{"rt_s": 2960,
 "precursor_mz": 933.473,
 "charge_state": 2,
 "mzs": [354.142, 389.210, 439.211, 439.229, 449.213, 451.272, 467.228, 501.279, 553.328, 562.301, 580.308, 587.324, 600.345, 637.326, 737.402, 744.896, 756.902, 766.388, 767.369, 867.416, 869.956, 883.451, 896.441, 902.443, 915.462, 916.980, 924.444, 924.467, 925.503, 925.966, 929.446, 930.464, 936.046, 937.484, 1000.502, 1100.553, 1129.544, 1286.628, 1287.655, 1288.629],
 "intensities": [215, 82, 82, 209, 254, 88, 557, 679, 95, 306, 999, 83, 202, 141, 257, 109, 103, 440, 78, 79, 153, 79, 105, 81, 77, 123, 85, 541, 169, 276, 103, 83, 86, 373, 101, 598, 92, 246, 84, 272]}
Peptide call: ESHLLWYAEHVPTGAR - 0.99
Elemental formula: C85H124N24O24 | Share of listed intensity explained: 71% | Bonds covered: 9 of 15 | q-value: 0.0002 | Precursor neutral mass: 1864.931 Da | Residues whose order the peaks leave open: E1-H3, P12-R16
Annotated peaks:
501.279 y5
600.345 y6 +V
737.402 y7 +H
937.484 y9 +AE
1100.553 y10 +Y
1286.628 y11 +W
756.902 y13++ +LL
354.142 b3 +ESH
467.228 b4 +L
580.308 b5 +L
766.388 b6 +W
929.446 b7 +Y
1000.502 b8 +A
1129.544 b9 +E
449.213 b4-H2O
562.301 b5-H2O
439.229 a4
924.467 p-H2O++

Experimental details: Sample species: Adineta vaga. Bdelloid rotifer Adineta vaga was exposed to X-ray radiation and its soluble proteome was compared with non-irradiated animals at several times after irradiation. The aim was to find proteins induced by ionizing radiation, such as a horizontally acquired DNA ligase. Sample details: material: whole animal soluble protein extract. Protease: trypsin. The instrument was timsTOF Pro.